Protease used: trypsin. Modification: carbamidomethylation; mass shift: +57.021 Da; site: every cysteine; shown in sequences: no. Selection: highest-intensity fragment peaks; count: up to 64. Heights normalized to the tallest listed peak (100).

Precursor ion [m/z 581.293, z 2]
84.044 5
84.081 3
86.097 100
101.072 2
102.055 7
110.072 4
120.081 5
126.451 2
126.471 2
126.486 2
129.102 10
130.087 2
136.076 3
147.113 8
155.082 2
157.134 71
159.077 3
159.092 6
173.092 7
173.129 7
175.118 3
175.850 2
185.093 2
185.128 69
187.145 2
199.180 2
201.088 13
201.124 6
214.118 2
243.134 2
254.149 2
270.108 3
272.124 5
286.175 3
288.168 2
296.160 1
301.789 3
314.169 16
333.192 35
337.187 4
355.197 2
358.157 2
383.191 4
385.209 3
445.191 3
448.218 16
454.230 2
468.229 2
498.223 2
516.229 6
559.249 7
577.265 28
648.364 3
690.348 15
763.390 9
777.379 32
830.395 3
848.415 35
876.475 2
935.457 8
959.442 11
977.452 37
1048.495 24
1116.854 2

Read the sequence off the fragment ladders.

The precursor appears at m/z 581.293 with charge 2+; its neutral mass is 1160.571 Da.

y ions, from the C-terminus, starting at water plus a proton (19.018):
y1 147.113: +128.095 = K
y2 333.192: +186.079 = W
y3 448.218: +115.026 = D
y4 577.265: +129.047 = E
y5 690.348: +113.083 = L/I
y6 777.379: +87.031 = S
y7 848.415: +71.036 = A
y8 977.452: +129.037 = E
y9 1048.495: +71.043 = A
From the final y ion to the full peptide (MH+): 113.08 = L/I

b ladder from the N-terminus, baseline proton = 1.007:
b2 185.128: +184.121 = a gap consistent with A + L/I
b3 314.169: +129.041 = E
b4 385.209: +71.040 = A

Peptide: LAEASIEDWK | calculated mass: 1160.571 Da. Telling L from I takes more than these masses.

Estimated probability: 0.99
Peaks accounted for: y1 +K = 147.113 | y2 +W = 333.192 | y3 +D = 448.218 | y4 +E = 577.265 | y5 +I = 690.348 | y6 +S = 777.379 | y7 +A = 848.415 | y8 +E = 977.452 | y9 +A = 1048.495 | b2 +LA = 185.128 | b3 +E = 314.169 | b4 +A = 385.209 | y1-H2O = 129.102 | y1-NH3 = 130.087 | y4-H2O = 559.249 | y7-H2O = 830.395 | y8-H2O = 959.442 | b3-H2O = 296.160 | b5-H2O = 454.230 | a2 = 157.134 | a3 = 286.175 | int AS = 159.077 | int AE-CO = 173.092 | int SI-CO = 173.129 | int AE = 201.088 | int SI = 201.124 | int IE = 243.134 | int AEA = 272.124 | int SIED = 445.191 | E-H2O immonium = 84.044 | K-NH3 immonium = 84.081 | L/I immonium = 86.097 | E immonium = 102.055 | W immonium = 159.092